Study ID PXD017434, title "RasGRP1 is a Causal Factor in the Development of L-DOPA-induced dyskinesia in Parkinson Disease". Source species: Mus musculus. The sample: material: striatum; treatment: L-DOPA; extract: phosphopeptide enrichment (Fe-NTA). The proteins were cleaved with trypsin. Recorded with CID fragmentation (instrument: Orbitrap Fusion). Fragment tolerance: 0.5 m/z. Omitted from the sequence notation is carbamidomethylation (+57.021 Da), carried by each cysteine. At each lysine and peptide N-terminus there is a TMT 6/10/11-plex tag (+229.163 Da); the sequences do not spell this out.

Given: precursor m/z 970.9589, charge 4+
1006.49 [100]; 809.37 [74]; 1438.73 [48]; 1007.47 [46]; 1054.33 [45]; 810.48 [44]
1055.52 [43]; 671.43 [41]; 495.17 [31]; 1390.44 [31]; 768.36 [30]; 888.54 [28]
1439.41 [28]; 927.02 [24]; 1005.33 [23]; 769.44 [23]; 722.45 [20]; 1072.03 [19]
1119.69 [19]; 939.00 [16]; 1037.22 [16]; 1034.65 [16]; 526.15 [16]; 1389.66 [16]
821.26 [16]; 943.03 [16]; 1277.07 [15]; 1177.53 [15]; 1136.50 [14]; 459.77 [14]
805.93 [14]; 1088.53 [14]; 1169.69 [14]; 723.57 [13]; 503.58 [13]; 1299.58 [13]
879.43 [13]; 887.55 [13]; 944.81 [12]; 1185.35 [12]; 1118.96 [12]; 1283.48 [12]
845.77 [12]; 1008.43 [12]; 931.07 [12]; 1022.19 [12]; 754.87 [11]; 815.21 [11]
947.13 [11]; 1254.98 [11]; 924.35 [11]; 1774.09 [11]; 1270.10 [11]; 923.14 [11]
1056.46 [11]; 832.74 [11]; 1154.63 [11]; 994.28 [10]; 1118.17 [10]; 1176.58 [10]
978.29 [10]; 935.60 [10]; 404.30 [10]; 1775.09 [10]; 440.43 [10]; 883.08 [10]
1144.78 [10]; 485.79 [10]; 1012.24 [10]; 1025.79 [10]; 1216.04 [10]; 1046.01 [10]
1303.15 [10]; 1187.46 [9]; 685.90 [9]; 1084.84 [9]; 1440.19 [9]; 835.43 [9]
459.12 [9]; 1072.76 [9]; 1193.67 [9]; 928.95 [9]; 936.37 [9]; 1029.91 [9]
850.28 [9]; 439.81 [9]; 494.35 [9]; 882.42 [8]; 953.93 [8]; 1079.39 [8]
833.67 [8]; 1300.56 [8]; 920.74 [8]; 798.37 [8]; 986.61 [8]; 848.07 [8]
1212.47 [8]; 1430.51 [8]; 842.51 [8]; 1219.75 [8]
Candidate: SSPGLYTAPVQDSLQPTAVS(+79.97)PTYSSDISPVS(+79.97)PSR - 35% or SSPGLYTAPVQDSLQPTAVSPTYSS(+79.97)DISPVS(+79.97)PSR - 10% or SSPGLYTAPVQDSLQPTAVSPTYSSDIS(+79.97)PVS(+79.97)PSR - 10% or SSPGLYTAPVQDSLQPTAVSPTYS(+79.97)SDISPVS(+79.97)PSR - 10%
Same sequence; the site is what is uncertain.
Peak assignments (first sequence):
526.15  y4
722.45  y6
809.37  y7
1054.33  y19²⁺
1118.96  y20²⁺
1389.66  y25²⁺
404.30  b2
671.43  b5
1006.49  b8
986.61  b17²⁺
1022.19  b18²⁺
1072.03  b19²⁺
1169.69  y22-H3PO4²⁺
1154.63  b21-H3PO4²⁺
810.48  y7 13C
1007.47  b8 13C